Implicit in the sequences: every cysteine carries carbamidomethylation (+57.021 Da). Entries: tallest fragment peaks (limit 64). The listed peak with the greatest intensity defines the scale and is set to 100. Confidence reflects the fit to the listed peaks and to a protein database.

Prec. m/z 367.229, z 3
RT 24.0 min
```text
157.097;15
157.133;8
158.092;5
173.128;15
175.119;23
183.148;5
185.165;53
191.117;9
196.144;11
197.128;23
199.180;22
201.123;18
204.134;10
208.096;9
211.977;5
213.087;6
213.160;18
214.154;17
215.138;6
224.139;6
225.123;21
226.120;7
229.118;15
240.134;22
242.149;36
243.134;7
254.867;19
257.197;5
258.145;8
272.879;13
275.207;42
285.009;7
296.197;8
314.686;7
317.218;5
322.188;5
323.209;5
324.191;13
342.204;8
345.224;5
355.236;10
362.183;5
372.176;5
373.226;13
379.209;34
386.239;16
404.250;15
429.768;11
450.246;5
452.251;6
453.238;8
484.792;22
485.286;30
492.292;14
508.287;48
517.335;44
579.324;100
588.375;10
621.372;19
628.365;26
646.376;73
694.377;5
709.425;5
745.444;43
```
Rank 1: LQLVELEKK
P(correct): 0.99
Modifications: none
Intensity explained: 42%
Bonds covered: 6 of 8
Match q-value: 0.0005
Fragment assignments:
214.154  a2+
224.139  b2-H2O+
225.123  b2-NH3+
242.149  b2+
257.197  y2-H2O+
275.207  y2+
314.686  y5-H2O++
324.191  internal LVE-H2O
342.204  internal LVE
355.236  b3+
372.176  internal ELE
373.226  y6++
386.239  y3-H2O+
404.250  y3+
429.768  y7++
484.792  y8-H2O++
485.286  y8-NH3++
517.335  y4+
628.365  y5-H2O+
646.376  y5+
745.444  y6+

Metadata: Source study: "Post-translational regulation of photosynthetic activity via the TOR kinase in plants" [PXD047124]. Taxon: Nicotiana benthamiana. The sample: material: leaf; treatment: biotin labelling; time: 2 h; extract: streptavidin enrichment of biotinylated proteins. For digestion, trypsin was used. Fragmentation by HCD; spectra measured on Q Exactive.